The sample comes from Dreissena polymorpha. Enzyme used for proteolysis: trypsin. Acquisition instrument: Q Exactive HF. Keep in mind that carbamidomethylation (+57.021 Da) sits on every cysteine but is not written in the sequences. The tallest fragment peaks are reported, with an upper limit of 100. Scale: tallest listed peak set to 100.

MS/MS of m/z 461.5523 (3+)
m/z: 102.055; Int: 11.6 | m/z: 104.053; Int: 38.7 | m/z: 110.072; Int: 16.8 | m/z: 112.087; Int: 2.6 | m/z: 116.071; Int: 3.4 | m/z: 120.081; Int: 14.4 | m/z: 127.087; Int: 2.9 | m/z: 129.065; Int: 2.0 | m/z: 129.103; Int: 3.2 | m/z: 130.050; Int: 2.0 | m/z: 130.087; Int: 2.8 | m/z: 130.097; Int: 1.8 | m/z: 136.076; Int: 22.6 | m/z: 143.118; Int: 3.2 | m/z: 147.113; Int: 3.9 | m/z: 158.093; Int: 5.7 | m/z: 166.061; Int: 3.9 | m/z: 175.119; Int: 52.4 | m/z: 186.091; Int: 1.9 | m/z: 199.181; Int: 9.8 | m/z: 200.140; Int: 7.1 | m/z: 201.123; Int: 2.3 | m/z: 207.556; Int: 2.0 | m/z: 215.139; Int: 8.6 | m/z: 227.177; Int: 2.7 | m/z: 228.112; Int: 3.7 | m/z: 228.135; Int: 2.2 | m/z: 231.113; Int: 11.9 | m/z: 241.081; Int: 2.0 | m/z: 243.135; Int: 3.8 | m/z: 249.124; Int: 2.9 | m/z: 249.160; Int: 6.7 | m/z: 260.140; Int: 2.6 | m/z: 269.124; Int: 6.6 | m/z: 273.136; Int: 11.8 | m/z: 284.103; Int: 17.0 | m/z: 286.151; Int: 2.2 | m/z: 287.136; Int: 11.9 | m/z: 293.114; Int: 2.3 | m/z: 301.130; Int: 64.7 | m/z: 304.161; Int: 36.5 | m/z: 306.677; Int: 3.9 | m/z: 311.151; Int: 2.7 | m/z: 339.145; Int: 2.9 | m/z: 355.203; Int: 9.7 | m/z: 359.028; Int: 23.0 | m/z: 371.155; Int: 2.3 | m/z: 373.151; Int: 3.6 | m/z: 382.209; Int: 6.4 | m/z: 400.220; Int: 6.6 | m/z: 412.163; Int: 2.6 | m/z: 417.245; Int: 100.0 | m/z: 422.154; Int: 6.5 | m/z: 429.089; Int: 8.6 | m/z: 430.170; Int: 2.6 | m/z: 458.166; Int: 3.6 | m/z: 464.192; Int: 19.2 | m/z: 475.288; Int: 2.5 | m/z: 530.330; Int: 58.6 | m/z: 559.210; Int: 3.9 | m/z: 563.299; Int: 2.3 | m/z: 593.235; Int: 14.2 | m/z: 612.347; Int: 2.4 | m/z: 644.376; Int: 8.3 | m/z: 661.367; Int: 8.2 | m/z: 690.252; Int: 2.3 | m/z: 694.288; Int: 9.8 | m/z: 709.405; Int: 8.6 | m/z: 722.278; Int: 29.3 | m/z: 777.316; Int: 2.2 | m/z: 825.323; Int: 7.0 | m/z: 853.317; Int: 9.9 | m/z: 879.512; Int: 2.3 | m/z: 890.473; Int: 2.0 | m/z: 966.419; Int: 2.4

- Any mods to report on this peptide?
  No modification to report.

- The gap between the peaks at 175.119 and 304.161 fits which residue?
  The step is 129.042; glutamate (E) has residue mass 129.043 and matches it.

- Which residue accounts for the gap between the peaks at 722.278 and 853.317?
  The gap equals 131.039 and corresponds to methionine (M), which has a residue mass of 131.040.

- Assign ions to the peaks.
  175.119 is y1 +R, 304.161 is y2 +E, 417.245 is y3 +L, 530.330 is y4 +L, 661.367 is y5 +M, 301.130 is b2 +YH, 464.192 is b3 +Y, 593.235 is b4 +E, 722.278 is b5 +E, 853.317 is b6 +M, 158.093 is y1-NH3, 286.151 is y2-H2O, 287.136 is y2-NH3, 400.220 is y3-NH3, 273.136 is a2, 825.323 is a6, 199.181 is int(LL-CO), 215.139 is int(LE-CO), 227.177 is int(LL), 243.135 is int(LE), 293.114 is int(YE), 412.163 is int(HYE-H2O), 422.154 is int(YEE), 430.170 is int(HYE), 102.055 is imm E, 104.053 is imm M, 110.072 is imm H, 112.087 is imm R-NH3, 136.076 is imm Y

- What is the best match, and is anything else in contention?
  YHYEEMLLER
Probability: 0.99

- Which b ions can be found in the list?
  b2, b3, b4, b5 and b6.